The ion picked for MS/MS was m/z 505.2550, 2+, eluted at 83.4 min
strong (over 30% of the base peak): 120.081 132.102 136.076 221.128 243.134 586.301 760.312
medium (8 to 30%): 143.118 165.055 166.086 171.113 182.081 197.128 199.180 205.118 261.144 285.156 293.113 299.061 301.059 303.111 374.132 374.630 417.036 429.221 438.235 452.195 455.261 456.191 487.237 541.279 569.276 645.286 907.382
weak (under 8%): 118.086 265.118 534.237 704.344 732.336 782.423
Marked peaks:
y1+ 132.102
y2+ 261.144
b2+ 171.113
b5+ 455.261
b6+ 586.301
y2-H2O+ 243.134
b5-NH3+ 438.235
b6-NH3+ 569.276
b7-NH3+ 732.336
a2+ 143.118
int. YE-CO 265.118
int. LGN 285.156
int. YE 293.113
int. GNM 303.111
imm(Y) 136.076
Peptide call: VALGNMYEL
Assignment confidence: very high
Mods: none
Calculated monoisotopic mass: 1008.4950 Da
Share of listed intensity explained: 52%
From protein: Poly [ADP-ribose] polymerase 1 (PARP1, P09874)
Location: 924-932
Protein's organism: Homo sapiens
Residues whose order the peaks leave open: V1-A2, L3-N5

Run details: This sample is of Homo sapiens origin. Conditions of this sample: extract: HLA-I bound peptides (immunoprecipitation). Protease digestion: not performed. Run on Orbitrap Fusion Lumos, fragmented with HCD.